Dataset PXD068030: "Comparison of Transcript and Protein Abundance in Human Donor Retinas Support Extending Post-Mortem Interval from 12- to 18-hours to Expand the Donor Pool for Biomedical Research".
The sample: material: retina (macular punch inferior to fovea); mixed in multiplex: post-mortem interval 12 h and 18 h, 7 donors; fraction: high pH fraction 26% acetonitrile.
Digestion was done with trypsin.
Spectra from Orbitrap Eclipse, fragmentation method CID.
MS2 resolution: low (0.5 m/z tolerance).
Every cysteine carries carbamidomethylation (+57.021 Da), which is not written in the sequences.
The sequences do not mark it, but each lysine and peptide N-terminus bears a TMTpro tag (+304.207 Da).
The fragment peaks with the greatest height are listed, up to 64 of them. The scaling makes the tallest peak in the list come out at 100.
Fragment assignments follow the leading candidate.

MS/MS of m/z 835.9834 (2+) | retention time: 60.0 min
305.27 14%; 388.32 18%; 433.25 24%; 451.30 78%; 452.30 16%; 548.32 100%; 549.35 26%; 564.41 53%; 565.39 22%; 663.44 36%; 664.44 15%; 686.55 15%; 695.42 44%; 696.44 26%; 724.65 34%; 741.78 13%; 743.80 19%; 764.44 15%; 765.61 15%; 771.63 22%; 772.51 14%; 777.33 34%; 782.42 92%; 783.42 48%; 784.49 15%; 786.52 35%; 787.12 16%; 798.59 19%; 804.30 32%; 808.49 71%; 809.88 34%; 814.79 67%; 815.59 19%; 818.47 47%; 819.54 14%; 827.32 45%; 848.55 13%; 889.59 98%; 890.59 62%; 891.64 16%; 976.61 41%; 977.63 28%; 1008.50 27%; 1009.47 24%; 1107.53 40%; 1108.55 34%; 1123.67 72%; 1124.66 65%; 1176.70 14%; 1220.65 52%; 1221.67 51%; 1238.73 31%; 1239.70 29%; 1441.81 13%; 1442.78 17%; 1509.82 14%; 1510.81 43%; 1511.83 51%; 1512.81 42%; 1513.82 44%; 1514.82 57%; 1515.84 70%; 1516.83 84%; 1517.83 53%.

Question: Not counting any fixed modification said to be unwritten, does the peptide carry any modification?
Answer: None to report.

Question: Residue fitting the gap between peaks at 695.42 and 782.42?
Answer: Observed 87.00, residue mass 87.03, matched to serine (S).

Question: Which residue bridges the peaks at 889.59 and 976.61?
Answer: A residue mass of 87.03, that of serine (S), matches the observed gap of 87.02.

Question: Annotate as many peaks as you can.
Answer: 451.30: y(1) | 564.41: y(2) | 663.44: y(3) | 889.59: y(5) | 976.61: y(6) | 1123.67: y(7) | 1238.73: y(8) | 433.25: b(1) | 548.32: b(2) | 695.42: b(3) | 782.42: b(4) | 1008.50: b(6) | 1107.53: b(7) | 1220.65: b(8) | 764.44: b(4)-H2O | 827.32: parent-H2O²⁺ | 452.30: y(1) M+1 | 549.35: b(2) M+1 | 565.39: y(2) M+1 | 664.44: y(3) M+1 | 696.44: b(3) M+1 | 783.42: b(4) M+1 | 890.59: y(5) M+1 | 977.63: y(6) M+1 | 1108.55: b(7) M+1 | 1124.66: y(7) M+1 | 1239.70: y(8) M+1

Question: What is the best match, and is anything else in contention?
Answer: QDFSPEVLK
Conf.: confident